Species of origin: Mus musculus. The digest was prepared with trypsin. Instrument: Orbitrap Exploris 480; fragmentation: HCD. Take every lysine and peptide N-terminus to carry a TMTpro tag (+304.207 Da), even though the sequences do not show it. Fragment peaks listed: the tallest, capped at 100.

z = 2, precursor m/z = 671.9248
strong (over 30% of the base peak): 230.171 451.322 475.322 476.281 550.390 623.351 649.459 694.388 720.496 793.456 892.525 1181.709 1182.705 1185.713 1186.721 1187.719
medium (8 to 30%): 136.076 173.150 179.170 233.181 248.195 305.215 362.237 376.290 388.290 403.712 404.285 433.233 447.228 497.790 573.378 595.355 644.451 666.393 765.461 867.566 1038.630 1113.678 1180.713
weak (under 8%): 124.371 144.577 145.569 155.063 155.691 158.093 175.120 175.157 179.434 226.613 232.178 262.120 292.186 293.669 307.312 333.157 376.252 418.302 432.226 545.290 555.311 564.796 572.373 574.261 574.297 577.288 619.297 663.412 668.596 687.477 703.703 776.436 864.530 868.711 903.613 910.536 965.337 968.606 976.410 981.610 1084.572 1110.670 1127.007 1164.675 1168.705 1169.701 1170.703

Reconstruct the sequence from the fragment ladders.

The precursor ion at m/z 671.9248 carries charge 2+, so its neutral mass is 1341.835 Da.

Reading from the C-terminal end, the y series starts at water plus a proton (19.018):
y1 451.322: +432.304 = K(+304.21)
y2 550.390: +99.068 = V
y3 649.459: +99.069 = V
y4 720.496: +71.037 = A
y5 867.566: +147.070 = F
y6 981.610: +114.044 = N
Mass difference, last y ion to MH+: 361.23 = G with the terminal +304.21

The b ladder begins at 1.007 (a proton) and is read from the N-terminus:
b1 362.237: +361.230 = G with the terminal +304.21
b2 476.281: +114.044 = N
b3 623.351: +147.070 = F
b4 694.388: +71.037 = A
b5 793.456: +99.068 = V
b6 892.525: +99.069 = V
From: last b ion; to: whole peptide (MH+ - H2O); difference: 432.31 = K(+304.21)

matched_peptide = GNFAVVK; calculated_mass = 1341.827 Da.

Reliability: 99%
Interpreted peaks: 451.322 = y1+, 550.390 = y2+, 649.459 = y3+, 720.496 = y4+, 867.566 = y5+, 981.610 = y6+, 362.237 = b1+, 476.281 = b2+, 623.351 = b3+, 694.388 = b4+, 793.456 = b5+, 892.525 = b6+, 776.436 = b5-NH3+, 595.355 = a3+, 666.393 = a4+, 765.461 = a5+, 864.530 = a6+, 663.412 = parent-NH3++, 262.120 = internal NF, 333.157 = internal NFA, 432.226 = internal NFAV, 305.215 = whole tag